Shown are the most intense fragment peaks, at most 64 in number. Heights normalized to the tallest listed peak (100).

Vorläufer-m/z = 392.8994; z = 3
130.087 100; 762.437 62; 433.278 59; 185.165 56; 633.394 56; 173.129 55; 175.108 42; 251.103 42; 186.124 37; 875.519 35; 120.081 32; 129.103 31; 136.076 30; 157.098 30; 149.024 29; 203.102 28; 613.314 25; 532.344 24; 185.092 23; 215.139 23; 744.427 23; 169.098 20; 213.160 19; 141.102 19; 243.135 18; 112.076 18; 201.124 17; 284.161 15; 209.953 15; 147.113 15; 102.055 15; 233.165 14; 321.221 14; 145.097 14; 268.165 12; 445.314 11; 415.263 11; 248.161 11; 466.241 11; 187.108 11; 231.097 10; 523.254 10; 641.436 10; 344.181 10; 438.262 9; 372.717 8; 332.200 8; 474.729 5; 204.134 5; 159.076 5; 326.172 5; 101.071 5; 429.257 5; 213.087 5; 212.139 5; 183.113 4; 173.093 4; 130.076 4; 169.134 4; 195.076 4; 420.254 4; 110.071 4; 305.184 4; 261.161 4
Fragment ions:
- 147.113: y1+
- 248.161: y2+
- 433.278: y3+
- 532.344: y4+
- 633.394: y5+
- 762.437: y6+
- 875.519: y7+
- 438.262: y7++
- 203.102: b2+
- 129.103: y1-H2O+
- 130.087: y1-NH3+
- 372.717: y6-H2O++
- 429.257: y7-H2O++
- 185.092: b2-H2O+
- 284.161: b3-H2O+
- 175.108: a2+
- 173.129: int TV-CO
- 183.113: int TV-H2O
- 185.165: int VL-CO
- 201.124: int TV
- 213.087: int ET-H2O
- 213.160: int VL
- 215.139: int LE-CO
- 231.097: int ET
- 243.135: int LE
- 326.172: int LET-H2O
- 344.181: int LET
- 102.055: imm. E
Plausible peptides: {"TTVLETVK[Carbamidomethyl]TK": "moderate"}
Measured neutral mass: 1175.676 Da

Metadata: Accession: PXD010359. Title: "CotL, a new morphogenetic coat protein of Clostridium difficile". The sample material stems from Clostridioides difficile 630. The proteins had been digested by trypsin. Spectra were acquired by HCD fragmentation; the instrument was Q Exactive HF.